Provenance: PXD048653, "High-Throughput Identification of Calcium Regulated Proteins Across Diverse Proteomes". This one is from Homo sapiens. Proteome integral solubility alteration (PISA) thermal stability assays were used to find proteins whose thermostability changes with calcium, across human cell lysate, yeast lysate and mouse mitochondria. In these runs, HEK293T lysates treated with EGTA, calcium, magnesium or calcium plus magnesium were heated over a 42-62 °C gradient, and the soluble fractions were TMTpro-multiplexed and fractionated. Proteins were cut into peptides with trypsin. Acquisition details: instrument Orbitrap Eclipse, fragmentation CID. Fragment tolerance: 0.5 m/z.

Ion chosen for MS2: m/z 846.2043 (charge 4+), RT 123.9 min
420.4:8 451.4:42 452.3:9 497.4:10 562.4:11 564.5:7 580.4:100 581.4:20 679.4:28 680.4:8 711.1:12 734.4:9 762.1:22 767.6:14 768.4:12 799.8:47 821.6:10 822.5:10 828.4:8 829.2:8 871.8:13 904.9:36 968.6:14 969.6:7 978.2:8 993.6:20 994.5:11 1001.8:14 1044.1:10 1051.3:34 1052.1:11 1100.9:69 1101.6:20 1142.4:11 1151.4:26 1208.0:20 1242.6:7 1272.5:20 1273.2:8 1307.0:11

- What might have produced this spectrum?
  [+304.2071]-DSLSNATPC[+57.0215]AVLRPSGAVVTLEC[+57.0215]VEK[+304.2071] (prob. 99%)

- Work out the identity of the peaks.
  y1 451.4, y1 iso1 452.3, b7^2+ 497.4, y2-H2O 562.4, y2 580.4, y2 iso1 581.4, y3 679.4, y3 iso1 680.4, b12^2+ 767.6, b5 821.6, y4-NH3 822.5, y5 968.6, y5 iso1 969.6, b7 993.6, b7 iso1 994.5, b17^2+ 1001.8, b18^2+ 1051.3, b19^2+ 1100.9, b20^2+ 1151.4, b21^2+ 1208.0, b22^2+ or y21-H2O^2+ 1272.5